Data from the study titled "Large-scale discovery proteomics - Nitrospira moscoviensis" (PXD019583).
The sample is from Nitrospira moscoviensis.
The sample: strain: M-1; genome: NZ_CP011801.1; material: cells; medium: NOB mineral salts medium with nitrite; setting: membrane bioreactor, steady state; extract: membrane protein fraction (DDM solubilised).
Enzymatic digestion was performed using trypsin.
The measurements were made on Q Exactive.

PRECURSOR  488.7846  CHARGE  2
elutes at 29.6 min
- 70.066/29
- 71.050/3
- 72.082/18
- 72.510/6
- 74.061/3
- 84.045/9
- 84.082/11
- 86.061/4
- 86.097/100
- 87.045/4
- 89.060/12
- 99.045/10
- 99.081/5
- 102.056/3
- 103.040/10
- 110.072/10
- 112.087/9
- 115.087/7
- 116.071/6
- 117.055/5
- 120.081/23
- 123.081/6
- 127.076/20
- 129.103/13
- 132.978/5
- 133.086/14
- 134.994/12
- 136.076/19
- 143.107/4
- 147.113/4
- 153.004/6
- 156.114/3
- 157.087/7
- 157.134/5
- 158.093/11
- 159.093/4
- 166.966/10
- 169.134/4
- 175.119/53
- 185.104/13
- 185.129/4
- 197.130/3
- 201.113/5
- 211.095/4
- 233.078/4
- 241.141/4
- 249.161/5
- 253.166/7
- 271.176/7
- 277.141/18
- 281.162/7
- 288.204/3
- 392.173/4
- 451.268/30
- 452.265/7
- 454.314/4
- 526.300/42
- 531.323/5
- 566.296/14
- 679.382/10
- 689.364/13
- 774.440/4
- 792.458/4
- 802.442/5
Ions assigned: 175.119 = y1 +R, 288.204 = y2 +L, 451.268 = y3 +Y, 566.296 = y4 +D, 679.382 = y5 +L, 792.458 = y6 +L, 185.104 = b1 +(fo)-R, 526.300 = b4 +LLD, 689.364 = b5 +Y, 802.442 = b6 +L, 158.093 = y1-NH3, 271.176 = y2-NH3, 281.162 = b2-NH3, 86.097 = imm. L/I, 112.087 = imm. R-NH3, 136.076 = imm. Y
Top hit: (fo)-RLLDYLR, probability 85%; alternatively another sequence or form, probability 15%
Chemical formula: C44H73N13O12
Monoisotopic mass: 975.5502 Da
Error: +4.6 ppm
Intensity explained: 47%
Backbone bonds with an ion: 6 of 6
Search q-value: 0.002
From protein: Small ribosomal subunit protein uS15 (rpsO, A0A0K2GIR7)
Measured neutral mass: 975.555 Da
Stretches of unproven order: none